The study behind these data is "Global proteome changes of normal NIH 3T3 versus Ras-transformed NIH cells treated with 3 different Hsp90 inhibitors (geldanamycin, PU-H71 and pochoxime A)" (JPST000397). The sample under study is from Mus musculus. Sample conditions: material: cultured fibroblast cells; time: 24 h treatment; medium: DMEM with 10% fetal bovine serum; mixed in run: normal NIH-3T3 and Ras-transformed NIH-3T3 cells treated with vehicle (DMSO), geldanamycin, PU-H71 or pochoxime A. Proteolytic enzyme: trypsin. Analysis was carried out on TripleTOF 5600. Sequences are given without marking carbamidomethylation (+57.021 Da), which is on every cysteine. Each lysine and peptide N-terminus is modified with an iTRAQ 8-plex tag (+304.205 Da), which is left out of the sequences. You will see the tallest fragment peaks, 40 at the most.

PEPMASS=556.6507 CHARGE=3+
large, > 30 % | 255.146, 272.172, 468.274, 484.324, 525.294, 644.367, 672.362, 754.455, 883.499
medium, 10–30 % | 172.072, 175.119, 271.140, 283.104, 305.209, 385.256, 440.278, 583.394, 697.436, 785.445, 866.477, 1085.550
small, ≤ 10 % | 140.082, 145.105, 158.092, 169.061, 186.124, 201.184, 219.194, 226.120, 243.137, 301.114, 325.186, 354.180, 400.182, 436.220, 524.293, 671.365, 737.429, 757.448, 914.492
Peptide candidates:
1. YGFIEGNVVIPR, very high, 99%
Chemical formula: C71[13C]7H122N19[15N]O20
Calculated monoisotopic mass: 1666.9349 Da
Mass error: -2.8 ppm
Bond coverage: 11 of 11
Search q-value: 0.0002
Taxon: Mus musculus
Fragment matches:
158.092	y1-17
172.072	int(GN)
175.119	y1
255.146	y2-17
271.140	int(GNV)
272.172	y2
283.104	int(EGN-18)
301.114	int(EGN)
385.256	y3
400.182	int(EGNV)
440.278	a1
468.274	b1
484.324	y4
525.294	b2
583.394	y5
644.367	a3
672.362	b3
697.436	y6
737.429	y7-17
754.455	y7
785.445	b4
866.477	y8-17
883.499	y8
914.492	b5
1085.550	b7